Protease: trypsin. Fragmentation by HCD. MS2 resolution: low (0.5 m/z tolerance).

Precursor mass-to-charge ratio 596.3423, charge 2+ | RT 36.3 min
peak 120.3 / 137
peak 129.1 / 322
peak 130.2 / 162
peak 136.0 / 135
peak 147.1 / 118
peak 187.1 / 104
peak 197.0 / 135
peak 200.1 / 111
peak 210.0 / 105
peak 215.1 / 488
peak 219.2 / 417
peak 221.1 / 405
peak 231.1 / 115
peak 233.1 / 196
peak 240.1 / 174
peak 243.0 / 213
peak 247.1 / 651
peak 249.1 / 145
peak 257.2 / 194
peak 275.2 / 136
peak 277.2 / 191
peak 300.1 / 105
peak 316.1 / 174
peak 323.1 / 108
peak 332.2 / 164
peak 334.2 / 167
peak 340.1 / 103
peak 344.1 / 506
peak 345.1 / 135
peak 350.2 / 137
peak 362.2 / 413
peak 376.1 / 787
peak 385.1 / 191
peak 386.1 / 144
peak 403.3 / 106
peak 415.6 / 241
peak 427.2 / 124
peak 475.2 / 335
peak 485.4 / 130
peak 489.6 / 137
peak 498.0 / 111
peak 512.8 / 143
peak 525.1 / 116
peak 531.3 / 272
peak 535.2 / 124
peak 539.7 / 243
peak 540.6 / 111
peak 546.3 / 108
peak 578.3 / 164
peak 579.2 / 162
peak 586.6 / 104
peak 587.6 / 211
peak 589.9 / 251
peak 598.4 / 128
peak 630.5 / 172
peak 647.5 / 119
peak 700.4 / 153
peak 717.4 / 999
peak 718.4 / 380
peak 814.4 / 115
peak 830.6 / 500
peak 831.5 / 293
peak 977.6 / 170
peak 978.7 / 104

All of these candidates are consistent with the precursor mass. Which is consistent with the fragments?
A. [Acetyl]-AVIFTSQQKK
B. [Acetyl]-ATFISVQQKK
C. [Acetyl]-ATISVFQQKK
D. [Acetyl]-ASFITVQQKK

[Acetyl]-ATFISVQQKK, labeled B.

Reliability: 0.99
Interpreted peaks: 129.1 y1-H2O, 147.1 y1, 187.1 a2, 197.0 b2-H2O, 215.1 b2, 257.2 y2-H2O, 275.2 y2, 334.2 a3, 344.1 b3-H2O, 362.2 b3, 403.3 y3, 475.2 b4, 531.3 y4, 587.6 prec-H2O²⁺, 630.5 y5, 700.4 y6-NH3, 717.4 y6, 718.4 y6 iso1, 830.6 y7, 831.5 y7 iso1, 977.6 y8, 978.7 y8 iso1